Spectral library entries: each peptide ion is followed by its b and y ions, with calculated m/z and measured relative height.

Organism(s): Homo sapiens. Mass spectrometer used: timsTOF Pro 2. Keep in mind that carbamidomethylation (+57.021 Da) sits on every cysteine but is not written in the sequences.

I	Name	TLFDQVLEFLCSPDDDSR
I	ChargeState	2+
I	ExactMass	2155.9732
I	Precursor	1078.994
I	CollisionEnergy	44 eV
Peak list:
215.139;25.0 "b2"
262.151;75.0 "y2"
362.207;49.0 "b3"
377.178;46.9 "y3"
477.234;34.4 "b4"
492.205;61.5 "y4"
605.293;26.0 "b5"
704.285;97.9 "y6"
704.361;66.7 "b6"
791.317;100.0 "y7"
817.445;91.7 "b7"
946.488;42.7 "b8"
951.347;63.5 "y8"
1064.431;38.5 "y9"
1093.556;11.5 "b9"
1206.641;51.0 "b10"
1211.500;86.5 "y10"
1340.542;52.1 "y11"
1366.671;11.5 "b11"
1453.626;34.4 "y12"
1453.703;11.5 "b12"
1552.695;44.8 "y13"
1680.753;10.4 "y14"
END

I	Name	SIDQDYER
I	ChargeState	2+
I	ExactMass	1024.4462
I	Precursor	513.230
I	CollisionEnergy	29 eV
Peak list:
304.162;43.0 "y2"
316.150;22.0 "b3"
444.209;24.0 "b4"
467.225;44.0 "y3"
582.252;73.0 "y4"
710.310;21.0 "y5"
825.337;100.0 "y6"
END

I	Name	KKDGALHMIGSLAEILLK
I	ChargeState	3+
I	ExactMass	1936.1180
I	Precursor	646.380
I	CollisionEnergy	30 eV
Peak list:
373.281;14.1 "y3"
375.716;71.8 "b7++"
441.237;74.7 "b8++"
497.779;38.0 "b9++"
569.805;63.4 "b11++"
613.367;63.4 "b6"
661.866;84.5 "b13++"
662.886;36.6 "y12++"
686.445;43.7 "y6"
726.387;100.0 "b14++"
782.929;54.9 "b15++"
799.529;49.3 "y7"
896.013;69.0 "b17++"
943.582;94.4 "y9"
1056.666;47.9 "y10"
1187.707;28.2 "y11"
END

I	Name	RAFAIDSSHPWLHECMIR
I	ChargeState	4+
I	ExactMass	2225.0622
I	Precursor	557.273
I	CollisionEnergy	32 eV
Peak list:
288.203;56.4 "y2"
375.214;50.8 "b3"
419.243;22.6 "y3"
423.191;31.4 "y6++"
446.251;40.3 "b4"
479.733;62.1 "y7++"
559.335;100.0 "b5"
579.274;21.0 "y4"
621.300;67.7 "y9++"
634.812;50.0 "b11++"
674.362;21.8 "b6"
708.317;29.8 "y5"
761.394;26.6 "b7"
845.376;48.4 "y6"
848.426;47.6 "b8"
958.460;28.2 "y7"
985.485;29.8 "b9"
1241.592;41.1 "y9"
END

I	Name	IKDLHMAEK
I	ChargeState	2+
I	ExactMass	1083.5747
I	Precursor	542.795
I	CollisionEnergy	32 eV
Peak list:
357.213;63.3 "b3"
478.233;42.8 "y4"
615.292;69.4 "y5"
843.403;100.0 "y7"
938.476;20.4 "b8"
971.498;51.0 "y8"
END

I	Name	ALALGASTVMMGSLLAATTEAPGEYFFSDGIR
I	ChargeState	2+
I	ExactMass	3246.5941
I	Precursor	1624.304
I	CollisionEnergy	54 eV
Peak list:
345.224;20.0 "y3"
841.420;47.3 "y7"
1287.600;100.0 "y11"
1358.638;36.4 "y12"
1487.680;89.1 "y13"
1487.796;18.2 "b16"
1558.833;38.2 "b17"
1588.728;45.5 "y14"
END

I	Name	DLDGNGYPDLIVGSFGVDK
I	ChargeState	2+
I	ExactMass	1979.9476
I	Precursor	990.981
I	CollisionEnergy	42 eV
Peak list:
344.145;34.8 "b3"
401.167;37.7 "b4"
418.230;68.1 "y4"
515.210;100.0 "b5"
565.298;29.0 "y5"
572.231;92.8 "b6"
652.330;85.5 "y6"
709.352;79.7 "y7"
735.294;82.6 "b7"
808.420;44.9 "y8"
832.347;37.7 "b8"
921.504;43.5 "y9"
947.374;76.8 "b9"
1034.588;14.5 "y10"
1060.458;46.4 "b10"
1149.615;14.5 "y11"
1173.542;30.4 "b11"
1246.668;85.5 "y12"
1272.611;43.5 "b12"
1329.632;33.3 "b13"
1409.731;36.2 "y13"
1466.753;31.9 "y14"
END

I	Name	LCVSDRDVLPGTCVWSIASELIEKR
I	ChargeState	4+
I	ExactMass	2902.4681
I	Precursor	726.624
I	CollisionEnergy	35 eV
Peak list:
274.122;55.3 "b2"
303.214;64.7 "y2"
423.692;100.0 "b7++"
432.257;58.8 "y3"
437.753;42.4 "y7++"
473.227;72.9 "b8++"
529.814;62.4 "y9++"
545.341;28.2 "y4"
573.330;36.5 "y10++"
658.425;12.9 "y5"
666.370;34.1 "y11++"
787.467;67.0 "y6"
846.377;47.1 "b7"
874.499;28.2 "y7"
923.480;63.5 "y16++"
945.446;65.9 "b8"
945.536;35.3 "y8"
1058.530;11.8 "b9"
1058.620;35.3 "y9"
1145.652;28.2 "y10"
1331.732;63.5 "y11"
END

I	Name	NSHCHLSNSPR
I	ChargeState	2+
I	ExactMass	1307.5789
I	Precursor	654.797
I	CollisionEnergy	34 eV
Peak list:
202.082;44.0 "b2"
272.172;10.0 "y2"
339.141;24.0 "b3"
359.204;40.0 "y3"
473.247;27.0 "y4"
499.172;33.0 "b4"
560.279;21.0 "y5"
636.231;24.0 "b5"
673.363;66.0 "y6"
749.315;12.0 "b6"
810.422;100.0 "y7"
836.347;24.0 "b7"
970.452;74.0 "y8"
1037.422;42.0 "b9"
1107.511;12.0 "y9"
END

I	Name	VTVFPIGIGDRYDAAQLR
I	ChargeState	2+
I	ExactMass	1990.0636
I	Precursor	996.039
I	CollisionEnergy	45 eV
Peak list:
487.299;40.4 "y4"
544.313;20.2 "b5"
558.336;100.0 "y5"
673.363;25.0 "y6"
992.527;38.5 "y8"
999.551;22.1 "b10"
1164.576;9.6 "y10"
1433.742;40.4 "b13"
1544.818;22.1 "y14"
END

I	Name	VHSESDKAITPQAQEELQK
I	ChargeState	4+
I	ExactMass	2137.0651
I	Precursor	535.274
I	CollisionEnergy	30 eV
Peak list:
275.171;65.9 "y2"
388.255;87.1 "y3"
427.704;63.5 "b8++"
453.209;34.1 "b4"
484.246;12.9 "b9++"
517.298;14.1 "y4"
534.770;69.4 "b10++"
646.341;50.6 "y5"
655.268;82.4 "b6"
682.844;58.8 "b13++"
774.399;35.3 "y6"
783.363;49.4 "b7"
811.394;100.0 "b15++"
845.436;12.9 "y7"
854.400;31.8 "b8"
967.484;45.9 "b9"
1068.532;56.5 "b10"
END

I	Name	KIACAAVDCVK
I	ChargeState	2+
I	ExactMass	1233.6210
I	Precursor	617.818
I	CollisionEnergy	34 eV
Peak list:
406.212;30.2 "y3"
521.239;30.2 "y4"
544.291;21.5 "b5"
620.307;35.5 "y5"
691.344;50.6 "y6"
762.381;12.8 "y7"
829.424;14.0 "b8"
922.412;5.8 "y8"
993.449;100.0 "y9"
1088.523;32.6 "b10"
1106.533;26.2 "y10"
END